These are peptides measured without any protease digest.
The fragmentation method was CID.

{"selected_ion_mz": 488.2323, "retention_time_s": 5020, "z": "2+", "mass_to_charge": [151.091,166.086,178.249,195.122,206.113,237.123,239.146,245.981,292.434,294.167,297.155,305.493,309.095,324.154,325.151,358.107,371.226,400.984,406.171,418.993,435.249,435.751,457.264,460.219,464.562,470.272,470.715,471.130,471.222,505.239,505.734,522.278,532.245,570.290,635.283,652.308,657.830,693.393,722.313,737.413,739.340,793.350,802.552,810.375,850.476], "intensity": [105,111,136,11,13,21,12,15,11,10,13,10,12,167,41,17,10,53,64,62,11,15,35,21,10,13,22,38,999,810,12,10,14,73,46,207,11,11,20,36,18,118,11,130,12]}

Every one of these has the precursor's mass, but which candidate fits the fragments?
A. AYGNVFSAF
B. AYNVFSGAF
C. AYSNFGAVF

Candidate A: AYGNVFSAF. Matched ions (b and y): 10 for A, 4 for B and 2 for C.

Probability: 0.99
Ion assignments: 166.086: y_1, 237.123: y_2, 324.154: y_3, 406.171: b_4, 471.222: y_4, 505.239: b_5, 570.290: y_5, 635.283: b_6-NH3, 652.308: b_6, 722.313: b_7-NH3, 739.340: b_7, 793.350: b_8-NH3, 810.375: b_8